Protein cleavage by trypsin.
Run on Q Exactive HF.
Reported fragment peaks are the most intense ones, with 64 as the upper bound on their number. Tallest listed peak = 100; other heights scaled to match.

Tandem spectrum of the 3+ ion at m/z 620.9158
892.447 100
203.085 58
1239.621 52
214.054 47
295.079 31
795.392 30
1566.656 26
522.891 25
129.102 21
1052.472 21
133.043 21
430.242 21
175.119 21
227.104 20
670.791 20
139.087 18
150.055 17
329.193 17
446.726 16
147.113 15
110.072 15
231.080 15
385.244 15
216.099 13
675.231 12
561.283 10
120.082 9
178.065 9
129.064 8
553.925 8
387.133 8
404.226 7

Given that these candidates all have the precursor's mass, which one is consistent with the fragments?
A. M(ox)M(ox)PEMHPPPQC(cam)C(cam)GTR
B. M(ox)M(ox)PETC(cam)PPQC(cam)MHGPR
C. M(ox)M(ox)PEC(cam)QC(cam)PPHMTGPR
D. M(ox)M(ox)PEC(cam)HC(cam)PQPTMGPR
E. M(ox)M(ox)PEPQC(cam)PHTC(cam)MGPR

C. Matches (b and y ions) = 4 for A, 5 for B, 11 for C, 6 for D and 5 for E.

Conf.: 99%
What each peak is: 110.072 [H immonium], 133.043 [C(cam) immonium], 175.119 [y1], 227.104 [internal-PE], 231.080 [b2-CH4SO], 295.079 [b2], 329.193 [y3], 387.133 [internal-PEC(cam)], 430.242 [y4], 446.726 [y8^2+], 522.891 [y13^3+], 561.283 [y5], 670.791 [y11^2+], 795.392 [y7], 892.447 [y8], 1052.472 [y9], 1566.656 [y13]